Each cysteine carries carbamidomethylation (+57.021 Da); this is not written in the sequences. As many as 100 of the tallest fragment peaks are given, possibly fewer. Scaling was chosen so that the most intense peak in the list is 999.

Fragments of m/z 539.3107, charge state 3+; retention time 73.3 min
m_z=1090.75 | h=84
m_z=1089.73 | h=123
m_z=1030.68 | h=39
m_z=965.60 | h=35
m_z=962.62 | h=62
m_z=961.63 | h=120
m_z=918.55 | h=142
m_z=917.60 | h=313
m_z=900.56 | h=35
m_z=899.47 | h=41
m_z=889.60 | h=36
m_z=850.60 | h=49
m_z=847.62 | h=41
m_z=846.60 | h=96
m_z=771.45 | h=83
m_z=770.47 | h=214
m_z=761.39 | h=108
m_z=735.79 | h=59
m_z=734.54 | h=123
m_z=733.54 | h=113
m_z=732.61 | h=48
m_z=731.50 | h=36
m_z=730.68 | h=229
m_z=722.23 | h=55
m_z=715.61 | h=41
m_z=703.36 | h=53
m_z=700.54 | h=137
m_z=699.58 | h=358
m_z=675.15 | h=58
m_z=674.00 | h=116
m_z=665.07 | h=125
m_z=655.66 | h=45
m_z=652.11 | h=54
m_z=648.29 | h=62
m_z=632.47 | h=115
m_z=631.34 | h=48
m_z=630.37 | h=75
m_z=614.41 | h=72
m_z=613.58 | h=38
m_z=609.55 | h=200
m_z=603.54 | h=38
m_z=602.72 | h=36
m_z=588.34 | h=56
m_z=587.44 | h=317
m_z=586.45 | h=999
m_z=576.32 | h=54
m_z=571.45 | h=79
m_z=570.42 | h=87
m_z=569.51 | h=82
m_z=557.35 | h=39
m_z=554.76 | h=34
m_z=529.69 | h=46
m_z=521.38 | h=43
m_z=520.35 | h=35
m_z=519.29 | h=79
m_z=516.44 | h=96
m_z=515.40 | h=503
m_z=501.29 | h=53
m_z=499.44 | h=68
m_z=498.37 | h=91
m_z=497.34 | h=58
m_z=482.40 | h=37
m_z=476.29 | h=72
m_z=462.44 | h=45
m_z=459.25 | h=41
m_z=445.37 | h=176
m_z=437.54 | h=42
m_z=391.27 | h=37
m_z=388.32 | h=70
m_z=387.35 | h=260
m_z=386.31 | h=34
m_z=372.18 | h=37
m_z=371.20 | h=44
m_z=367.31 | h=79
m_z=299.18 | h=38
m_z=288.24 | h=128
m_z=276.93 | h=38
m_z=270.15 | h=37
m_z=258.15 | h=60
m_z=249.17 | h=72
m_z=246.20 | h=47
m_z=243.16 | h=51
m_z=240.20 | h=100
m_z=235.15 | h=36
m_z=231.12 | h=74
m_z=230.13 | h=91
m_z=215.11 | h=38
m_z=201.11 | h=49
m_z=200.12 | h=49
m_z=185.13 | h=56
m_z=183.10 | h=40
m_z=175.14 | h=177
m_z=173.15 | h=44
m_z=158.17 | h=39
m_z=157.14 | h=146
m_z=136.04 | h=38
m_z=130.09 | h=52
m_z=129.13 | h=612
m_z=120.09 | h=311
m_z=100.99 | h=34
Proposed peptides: {"GVIEKQDFLAQVLR": "very strong"}
Chemical formula: C73H122N20O21 | Monoisotopic mass: 1614.9093 Da | Mass error: +0.6 ppm | Share of listed intensity explained: 62% | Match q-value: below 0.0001 | From protein: Uncharacterized protein (TGME49_293540, A0A125YQW3) | Location: 299-312 | Organism: Toxoplasma gondii | Neutral mass: 1614.910 Da | Order taken from the database: G1-V2
Explained peaks: y_5+ = 586.45, a_2+ = 129.13, y_4+ = 515.40, y_6+ = 699.58, y_5+ isotope = 587.44, b_8+ = 917.60, Imm-F = 120.09, y_3+ = 387.35, y_12++ = 730.68, b_7+ = 770.47, y_10++ = 609.55, y_1+ = 175.14, b_2+ = 157.14, b_8+ isotope = 918.55, y_6+ isotope = 700.54, y_2+ = 288.24, b_12++ or y_11-H2O++ = 665.07, y_9+ = 1089.73, y_8+ = 961.63, y_11++ = 674.00, y_4+ isotope = 516.44, y_7+ = 846.60, y_4-NH3+ = 498.37, y_9+ isotope = 1090.75, b_7+ isotope = 771.45, y_5-NH3+ = 569.51, y_3+ isotope = 388.32, y_8+ isotope = 962.62, y_4-H2O+ = 497.34, y_7+ isotope = 847.62, b_9+ = 1030.68, b_3+ = 270.15

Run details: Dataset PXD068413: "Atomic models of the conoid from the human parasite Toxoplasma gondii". Biological source: Toxoplasma gondii. The protein sample was treated with trypsin for digestion. Spectrometer: Orbitrap Eclipse. Expect fragment mass errors of up to 0.5 m/z.